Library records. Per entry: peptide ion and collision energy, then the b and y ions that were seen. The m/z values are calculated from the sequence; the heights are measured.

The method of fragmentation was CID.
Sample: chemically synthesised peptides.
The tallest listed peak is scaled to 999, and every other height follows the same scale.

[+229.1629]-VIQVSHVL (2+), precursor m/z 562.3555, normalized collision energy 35
231.170	30	y2
341.698	10	y6^2
368.229	20	y3
442.323	10	b2
447.274	679	b6^2
455.261	20	y4
496.808	999	b7^2
554.330	10	y5
570.381	20	b3
669.450	70	b4
756.482	140	b5
893.541	40	b6

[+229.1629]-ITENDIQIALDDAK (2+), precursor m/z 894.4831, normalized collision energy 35
333.177	110	y3
343.254	190	b1
373.208	40	y7^2
444.302	110	b2
448.204	150	y4
493.779	20	y9^2
561.288	190	y5
573.345	140	b3
632.325	490	y6
687.387	120	b4
723.360	30	y13^2
745.409	250	y7
802.414	999	b5
873.468	799	y8
915.498	330	b6
986.552	420	y9
1043.557	759	b7
1101.579	60	y10
1156.641	579	b8
1215.622	80	y11
1227.678	609	b9
1340.762	220	b10
1344.664	50	y12
1445.712	210	y13
1455.789	260	b11
1570.816	460	b12
1641.853	100	b13

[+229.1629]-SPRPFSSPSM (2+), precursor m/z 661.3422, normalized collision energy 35
237.090	123	y2
317.202	393	b1
334.143	471	y3
407.742	34	b5^2
414.255	45	b2
421.175	101	y4
451.258	168	b6^2
494.774	370	b7^2
503.245	101	y9^2
508.207	79	y5
543.301	191	b8^2
570.356	876	b3
586.817	999	b9^2
655.276	45	y6
752.328	382	y7
814.477	79	b5
901.509	101	b6
908.429	22	y8
988.541	303	b7
1005.482	662	y9
1172.626	34	b9

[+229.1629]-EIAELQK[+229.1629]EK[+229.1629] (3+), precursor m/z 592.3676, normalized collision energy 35
188.642	31	y1^2
359.213	359	b1
376.276	406	y1
431.792	172	y3^2
472.297	172	b2
495.821	172	y4^2
505.318	219	y2
543.334	203	b3
552.363	656	y5^2
616.884	187	y6^2
635.892	234	b7^2
652.403	406	y7^2
672.377	406	b4
700.414	531	b8^2
708.945	999	y8^2
785.461	219	b5
862.576	78	y3
913.519	94	b6
990.635	47	y4

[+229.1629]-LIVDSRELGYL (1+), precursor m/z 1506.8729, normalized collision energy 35
456.338	20	b2
555.407	30	b3
670.434	100	b4
750.414	20	y6
757.466	10	b5
837.446	999	y7
913.567	40	b6
952.473	30	y8
1042.609	50	b7
1051.542	10	y9
1155.693	20	b8
1164.626	20	y10
1212.715	30	b9
1375.778	130	b10

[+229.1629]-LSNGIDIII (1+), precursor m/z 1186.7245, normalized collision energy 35
343.254	10	b1
430.286	20	b2
544.329	40	b3
601.351	70	b4
714.435	130	b5
829.462	999	b6
942.546	679	b7
1055.630	839	b8

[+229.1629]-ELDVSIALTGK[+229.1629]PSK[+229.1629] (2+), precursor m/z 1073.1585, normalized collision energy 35
359.213	130	b1
376.276	180	y1
463.308	50	y2
472.297	110	b2
560.361	769	y3
587.324	999	b3
594.889	40	y7^2
630.408	90	y8^2
686.392	350	b4
686.950	100	y9^2
730.466	110	y10^2
773.424	440	b5
780.000	380	y11^2
793.482	230	b11^2
837.514	50	y12^2
842.008	40	b12^2
885.524	100	b13^2
886.508	340	b6
894.056	320	y13^2
917.618	200	y4
957.545	819	b7
974.640	639	y5
1075.688	70	y6
1171.677	210	b9
1188.772	470	y7
1228.699	50	b10
1259.809	659	y8
1372.893	190	y9
1459.925	410	y10
1558.993	390	y11
1585.957	509	b11
1674.020	60	y12
1770.041	50	b13
1787.104	60	y13

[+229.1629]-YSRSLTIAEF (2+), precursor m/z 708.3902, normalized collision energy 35
418.745	10	b5^2
469.269	130	b6^2
512.277	60	y9^2
525.811	160	b7^2
561.329	350	b8^2
625.851	999	b9^2
636.367	30	b3
836.483	40	b5
937.530	70	b6
1023.547	20	y9
1050.615	90	b7
1121.652	80	b8
1250.694	20	b9

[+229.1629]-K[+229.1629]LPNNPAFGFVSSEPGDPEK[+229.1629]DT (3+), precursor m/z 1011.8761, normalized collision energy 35
513.329	40	b5^2
544.277	40	y8^2
561.855	20	b6^2
587.428	40	b1
592.350	40	y3
597.374	100	b7^2
670.908	120	b8^2
695.830	10	y11^2
699.419	180	b9^2
700.512	80	b2
721.393	10	y4
745.365	10	y12^2
772.953	230	b10^2
797.565	10	b3
818.446	420	y5
822.487	340	b11^2
847.410	10	y14^2
866.003	200	b12^2
909.519	80	b13^2
911.608	40	b4
920.944	20	y15^2
933.473	50	y6
956.462	50	y16^2
974.041	999	b14^2
990.494	120	y7
1025.651	70	b5
1051.078	20	b16^2
1087.547	619	y8
1108.591	360	b17^2
1122.703	10	b6
1157.118	10	b18^2
1167.558	40	y20^2
1193.741	40	b7
1216.589	50	y9
1221.639	20	b19^2
1224.100	10	y21^2
1303.621	70	y10
1340.809	40	b8
1390.654	170	y11
1397.831	10	b9
1489.722	40	y12
1544.899	10	b10
1636.790	10	y13
1643.967	10	b11
1693.812	20	y14
1947.074	30	b14

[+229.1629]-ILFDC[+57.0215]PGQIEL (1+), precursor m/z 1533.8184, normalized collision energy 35
456.338	50	b2
603.407	130	b3
656.361	110	y6
718.434	999	b4
816.392	80	y7
878.464	480	b5
931.419	100	y8
975.517	30	b6
1032.539	100	b7
1078.487	10	y9
1160.597	829	b8
1191.571	60	y10
1273.681	849	b9
1402.724	979	b10

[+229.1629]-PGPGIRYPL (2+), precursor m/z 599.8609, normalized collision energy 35
229.155	200	y2
327.223	20	b1
359.716	20	y6^2
384.244	160	b2
392.218	80	y3
404.256	999	b6^2
408.242	10	y7^2
481.297	10	b3
485.787	280	b7^2
534.314	220	b8^2
538.319	150	b4
548.319	50	y4
651.403	150	b5
661.403	20	y5
718.425	20	y6
807.504	80	b6
815.477	230	y7
872.499	140	y8
970.567	260	b7

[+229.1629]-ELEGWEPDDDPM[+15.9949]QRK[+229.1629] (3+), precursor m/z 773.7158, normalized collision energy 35
330.721	29	y3^2
359.213	59	b1
376.276	59	y1
452.765	999	y5^2
472.297	29	b2
510.279	294	y6^2
567.792	147	y7^2
601.339	118	b3
658.361	29	b4
673.832	235	y9^2
844.440	88	b5
859.904	88	y12^2
973.483	323	b6
980.967	59	y14^2
1185.562	147	b8
1300.589	235	b9
1415.616	588	b10

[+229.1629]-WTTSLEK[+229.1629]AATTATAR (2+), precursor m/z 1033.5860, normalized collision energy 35
346.190	10	y7^2
347.204	50	y3
416.250	420	b1
418.241	80	y4
517.297	290	b2
519.289	140	y5
560.338	250	y9^2
618.345	210	b3
620.336	280	y6
624.859	50	y10^2
652.884	100	b7^2
681.401	90	y11^2
688.403	250	b8^2
691.373	350	y7
705.377	360	b4
723.922	200	b9^2
724.917	150	y12^2
762.410	559	y8
774.445	280	b10^2
775.441	250	y13^2
818.461	310	b5
824.969	260	b11^2
825.965	589	y14^2
860.488	529	b12^2
911.012	599	b13^2
946.530	779	b14^2
947.504	999	b6
1119.668	799	y9
1248.711	539	y10
1304.761	500	b7
1361.795	290	y11
1375.799	390	b8
1446.836	310	b9
1448.827	519	y12
1547.883	130	b10
1549.875	490	y13
1648.931	120	b11
1650.922	699	y14
1719.968	50	b12
1821.016	100	b13
1892.053	360	b14

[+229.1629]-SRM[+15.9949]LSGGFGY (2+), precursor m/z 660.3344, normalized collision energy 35
239.103	147	y2
317.202	42	b1
386.171	53	y3
410.731	63	b5^2
439.242	95	b6^2
443.193	21	y4
467.753	168	b7^2
473.303	168	b2
500.214	84	y5
502.237	11	y9^2
541.287	768	b8^2
569.797	999	b9^2
587.246	126	y6
620.339	42	b3
700.330	84	y7
733.423	84	b4
820.455	63	b5
847.365	42	y8
877.476	63	b6
934.498	116	b7
1003.467	32	y9
1081.566	105	b8
1138.588	32	b9